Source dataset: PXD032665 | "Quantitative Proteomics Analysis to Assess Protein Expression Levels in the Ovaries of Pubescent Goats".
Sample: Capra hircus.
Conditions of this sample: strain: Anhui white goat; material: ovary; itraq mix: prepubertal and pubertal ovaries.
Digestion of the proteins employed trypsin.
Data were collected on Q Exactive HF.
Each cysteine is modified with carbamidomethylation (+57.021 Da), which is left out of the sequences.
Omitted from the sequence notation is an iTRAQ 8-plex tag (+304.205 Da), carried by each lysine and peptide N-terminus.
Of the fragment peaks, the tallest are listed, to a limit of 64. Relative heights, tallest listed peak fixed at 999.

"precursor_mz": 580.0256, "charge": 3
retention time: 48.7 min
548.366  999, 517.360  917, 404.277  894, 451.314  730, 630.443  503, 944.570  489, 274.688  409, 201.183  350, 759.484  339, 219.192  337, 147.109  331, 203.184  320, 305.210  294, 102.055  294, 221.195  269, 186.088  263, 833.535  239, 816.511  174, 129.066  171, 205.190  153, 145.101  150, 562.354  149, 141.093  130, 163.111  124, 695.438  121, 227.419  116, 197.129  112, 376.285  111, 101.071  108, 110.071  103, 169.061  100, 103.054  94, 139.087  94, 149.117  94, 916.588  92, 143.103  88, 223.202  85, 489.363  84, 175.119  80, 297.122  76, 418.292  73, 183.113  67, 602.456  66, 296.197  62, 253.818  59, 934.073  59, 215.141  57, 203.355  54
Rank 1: VLLEGQVFPK [near certain]
PTMs: only the fixed ones
Theoretical neutral mass: 1737.0650 Da
Share of listed intensity explained: 61%
Bonds covered: 9 of 9
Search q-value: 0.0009
Peak annotations: imm Q = 101.071; imm E = 102.055; internal GQ = 186.088; y2^2 = 274.688; cleaved tag = 305.210; a1 = 376.285; b1 = 404.277; y1 = 451.314; a2 = 489.363; b2 = 517.360; y2 = 548.366; a3 = 602.456; b3 = 630.443; y3 = 695.438; b4 = 759.484; b5 = 816.511; b6 = 944.570